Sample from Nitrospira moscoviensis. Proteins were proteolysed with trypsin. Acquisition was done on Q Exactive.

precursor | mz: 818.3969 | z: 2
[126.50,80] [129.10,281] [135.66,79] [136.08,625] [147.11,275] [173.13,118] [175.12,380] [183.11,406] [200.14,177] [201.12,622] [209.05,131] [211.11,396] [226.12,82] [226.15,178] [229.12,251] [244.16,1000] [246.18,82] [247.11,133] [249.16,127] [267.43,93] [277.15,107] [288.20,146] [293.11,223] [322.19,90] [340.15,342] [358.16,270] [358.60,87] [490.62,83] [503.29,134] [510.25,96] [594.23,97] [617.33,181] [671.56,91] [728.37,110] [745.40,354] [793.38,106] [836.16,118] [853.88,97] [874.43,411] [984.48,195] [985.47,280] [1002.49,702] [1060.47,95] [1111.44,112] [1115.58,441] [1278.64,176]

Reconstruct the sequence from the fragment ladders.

The 2+ precursor at m/z 818.3969 corresponds to a neutral mass of 1634.779 Da.

y series, read from the C-terminus, beginning at water plus a proton (19.018):
y1 175.12: +156.10 = R
y2 288.20: +113.08 = L/I
y4 503.29: +215.09 = a gap that may be N + T, or Q + S (this step gives no order)
y5 617.33: +114.04 = N
y6 745.40: +128.07 = Q
y7 874.43: +129.03 = E
y8 1002.49: +128.06 = Q
y9 1115.58: +113.09 = L/I
y10 1278.64: +163.06 = Y
Step from the last y ion to MH+: 357.15 = unidentified residues

Reading the b ions from the N-terminus, with a proton (1.007) as the start:
b2 229.12: +228.11 = a gap that may be D + L/I, or E + V, or M + P (this step gives no order)
b3 358.16: +129.04 = E

Reading, N- to C-terminus: {228.11}EYLQEQN{215.09}LR (unresolved stretches are given as masses). I and L are not distinguished.

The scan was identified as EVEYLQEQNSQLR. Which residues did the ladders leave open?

228.11 = EV (calculated 228.111)
215.09 = SQ (calculated 215.091)
Peptide mass: 1634.790 Da (calculated).

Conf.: high
Assigned peaks:
175.12	y1
288.20	y2
503.29	y4
617.33	y5
745.40	y6
874.43	y7
1002.49	y8
1115.58	y9
1278.64	y10
229.12	b2
358.16	b3
728.37	y6-NH3
984.48	y8-H2O
985.47	y8-NH3
211.11	b2-H2O
340.15	b3-H2O
201.12	a2
249.16	internal YL-CO
277.15	internal YL
293.11	internal EY
136.08	Y immonium